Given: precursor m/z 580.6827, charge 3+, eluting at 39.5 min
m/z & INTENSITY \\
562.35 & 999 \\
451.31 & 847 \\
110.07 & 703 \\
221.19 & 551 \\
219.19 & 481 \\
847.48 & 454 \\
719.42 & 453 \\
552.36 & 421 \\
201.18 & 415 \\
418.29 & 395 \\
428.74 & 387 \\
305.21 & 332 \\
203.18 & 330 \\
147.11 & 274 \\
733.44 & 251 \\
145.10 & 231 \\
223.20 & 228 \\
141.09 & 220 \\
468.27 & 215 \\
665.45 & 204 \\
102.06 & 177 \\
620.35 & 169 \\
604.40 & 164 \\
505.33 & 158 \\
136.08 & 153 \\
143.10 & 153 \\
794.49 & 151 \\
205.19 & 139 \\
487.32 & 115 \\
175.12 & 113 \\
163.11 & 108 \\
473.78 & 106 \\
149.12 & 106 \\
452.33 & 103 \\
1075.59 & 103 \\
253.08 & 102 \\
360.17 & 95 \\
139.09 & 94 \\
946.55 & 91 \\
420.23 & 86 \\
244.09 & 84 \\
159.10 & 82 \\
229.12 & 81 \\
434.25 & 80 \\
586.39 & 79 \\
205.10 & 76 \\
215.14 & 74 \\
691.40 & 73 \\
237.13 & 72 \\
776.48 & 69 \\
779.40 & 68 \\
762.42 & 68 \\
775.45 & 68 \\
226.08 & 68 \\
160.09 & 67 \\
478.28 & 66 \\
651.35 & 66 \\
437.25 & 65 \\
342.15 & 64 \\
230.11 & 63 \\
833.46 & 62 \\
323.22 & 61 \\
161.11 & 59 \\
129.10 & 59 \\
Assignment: [+304.2054]-LSVENVELTK[+304.2054]
Est. probability: 0.99
Elemental formula: C63[13C]14H134N18[15N]2O24 | Monoisotopic mass: 1739.0290 Da | Explained intensity: 29% | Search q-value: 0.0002 | Protein match: Paramyosin (C7M84_006921, A0A3R7QCP1) | Protein's organism: Penaeus vannamei | Measured neutral mass: 1739.026 Da
Fragment annotation: E immonium 102.06, b1 418.29, y1 451.31, b2-H2O 487.32, b2 505.33, y2 552.36, b3-H2O 586.39, b3 604.40, y3 665.45, b4 733.44, y4-H2O 776.48, y4 794.49, b5 847.48, b6 946.55, b7 1075.59
Probable second peptide in the scan: [+304.2054]-ISEGAAMQVDYVR/3 at m/z 581.64, with y1 175.12, y3 437.25, y5 651.35, b4 691.40, y6 779.40, b6 833.46

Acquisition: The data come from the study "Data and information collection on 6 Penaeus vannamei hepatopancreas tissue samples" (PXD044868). organism=Penaeus vannamei. Experimental condition: material: hepatopancreas; treatment: white spot syndrome virus infection; time: 12 h post infection. The enzyme used for digestion was trypsin. The experiment used Q Exactive HF as its mass spectrometer.